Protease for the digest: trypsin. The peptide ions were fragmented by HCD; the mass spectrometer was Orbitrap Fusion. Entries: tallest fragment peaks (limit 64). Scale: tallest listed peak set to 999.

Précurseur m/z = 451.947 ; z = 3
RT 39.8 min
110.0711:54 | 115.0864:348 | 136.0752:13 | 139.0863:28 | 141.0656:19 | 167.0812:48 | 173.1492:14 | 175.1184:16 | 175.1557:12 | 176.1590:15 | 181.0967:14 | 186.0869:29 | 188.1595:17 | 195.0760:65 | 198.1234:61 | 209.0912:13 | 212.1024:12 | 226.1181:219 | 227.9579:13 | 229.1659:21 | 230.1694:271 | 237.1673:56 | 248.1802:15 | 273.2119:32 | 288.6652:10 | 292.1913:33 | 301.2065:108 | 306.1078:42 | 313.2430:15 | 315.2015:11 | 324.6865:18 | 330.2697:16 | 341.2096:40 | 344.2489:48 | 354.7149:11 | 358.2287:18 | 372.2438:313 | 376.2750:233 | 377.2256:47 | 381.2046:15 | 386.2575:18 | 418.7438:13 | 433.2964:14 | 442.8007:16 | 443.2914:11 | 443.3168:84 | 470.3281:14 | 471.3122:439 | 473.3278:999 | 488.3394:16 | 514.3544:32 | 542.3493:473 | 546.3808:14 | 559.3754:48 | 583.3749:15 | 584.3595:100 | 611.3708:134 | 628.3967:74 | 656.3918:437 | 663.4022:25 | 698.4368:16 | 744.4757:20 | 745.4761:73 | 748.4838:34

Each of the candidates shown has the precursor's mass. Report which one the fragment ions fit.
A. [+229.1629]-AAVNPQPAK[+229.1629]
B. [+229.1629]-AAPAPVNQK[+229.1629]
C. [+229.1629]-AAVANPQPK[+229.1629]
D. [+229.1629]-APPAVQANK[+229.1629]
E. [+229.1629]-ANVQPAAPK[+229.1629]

The peptide is [+229.1629]-AAVANPQPK[+229.1629] (C). Totals of matched b and y ions: 4 for A, 3 for B, 9 for C, 2 for D and 4 for E.

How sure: 99%
Fragment annotation:
y1 376.2750
y2 473.3278
y2++ 237.1673
y4 698.4368
b1 301.2065
b2 372.2438
b3 471.3122
b4 542.3493
b5 656.3918
y3-H2O 583.3749
y3-NH3 584.3595
y4-NH3++ 341.2096
a1 273.2119
a2 344.2489
a3 443.3168
a4 514.3544
a5 628.3967
internal AN 186.0869
internal PQ-CO 198.1234
internal NP 212.1024
internal PQ 226.1181
whole tag 230.1694